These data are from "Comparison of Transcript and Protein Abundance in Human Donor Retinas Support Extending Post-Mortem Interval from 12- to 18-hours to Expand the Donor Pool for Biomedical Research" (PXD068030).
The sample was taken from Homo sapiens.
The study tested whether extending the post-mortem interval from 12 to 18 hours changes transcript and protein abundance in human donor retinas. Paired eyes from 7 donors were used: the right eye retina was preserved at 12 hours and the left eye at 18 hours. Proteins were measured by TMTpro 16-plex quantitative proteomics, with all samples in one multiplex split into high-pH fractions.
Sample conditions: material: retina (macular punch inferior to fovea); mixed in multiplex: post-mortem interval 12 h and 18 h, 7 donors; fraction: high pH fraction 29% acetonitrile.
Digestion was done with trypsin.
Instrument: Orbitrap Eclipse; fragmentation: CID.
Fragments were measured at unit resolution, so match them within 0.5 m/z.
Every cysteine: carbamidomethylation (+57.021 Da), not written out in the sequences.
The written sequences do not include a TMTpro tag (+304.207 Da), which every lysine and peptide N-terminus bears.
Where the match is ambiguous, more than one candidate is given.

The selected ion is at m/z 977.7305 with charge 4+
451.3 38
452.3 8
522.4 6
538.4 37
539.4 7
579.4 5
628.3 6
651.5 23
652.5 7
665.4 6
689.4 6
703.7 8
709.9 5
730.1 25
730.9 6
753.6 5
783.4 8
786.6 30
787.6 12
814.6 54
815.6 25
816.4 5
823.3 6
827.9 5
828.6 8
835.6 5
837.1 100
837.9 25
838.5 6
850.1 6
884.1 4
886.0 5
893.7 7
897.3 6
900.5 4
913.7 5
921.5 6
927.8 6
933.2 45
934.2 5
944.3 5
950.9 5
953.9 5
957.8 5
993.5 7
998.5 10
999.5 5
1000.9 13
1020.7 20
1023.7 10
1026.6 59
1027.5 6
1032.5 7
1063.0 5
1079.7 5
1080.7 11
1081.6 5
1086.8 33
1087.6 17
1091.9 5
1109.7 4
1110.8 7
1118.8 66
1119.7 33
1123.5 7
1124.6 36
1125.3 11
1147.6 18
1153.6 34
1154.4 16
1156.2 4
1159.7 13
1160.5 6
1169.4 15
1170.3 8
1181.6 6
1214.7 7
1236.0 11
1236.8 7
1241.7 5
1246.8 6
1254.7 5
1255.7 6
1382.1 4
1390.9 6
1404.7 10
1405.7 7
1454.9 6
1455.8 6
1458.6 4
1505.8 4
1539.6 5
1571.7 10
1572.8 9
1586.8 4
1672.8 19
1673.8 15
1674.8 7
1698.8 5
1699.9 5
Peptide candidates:
1. AMFESQSEDELTPFDM[Oxidation]SIQCIQSVYISK (prob. 0.90)
Formula: C158[13C]14H269N35[15N]4O57S3; Explained intensity: 45%; Taxon: Homo sapiens; Residues whose order the peaks leave open: A1-E4, S5-Q6, S7-E8, D9-E10, P13-C20, I21-Q22
Interpreted peaks:
451.3: y1
452.3: y1 M+1
538.4: y2
539.4: y2 M+1
651.5: y3
652.5: y3 M+1
730.1: b10^2
783.4: b4
786.6: b11^2
814.6: y4
815.6: y4 M+1
837.1: b12^2
913.7: y5
998.5: b6
999.5: b6 M+1
1118.8: y16^2
1124.6: b17-H2O^2
1169.4: y17^2
1214.7: b8
1241.7: y8
1454.9: b22^2
1455.8: y22^2
1458.6: b10
1571.7: b11
1572.8: b11 M+1
1672.8: b12
1673.8: b12 M+1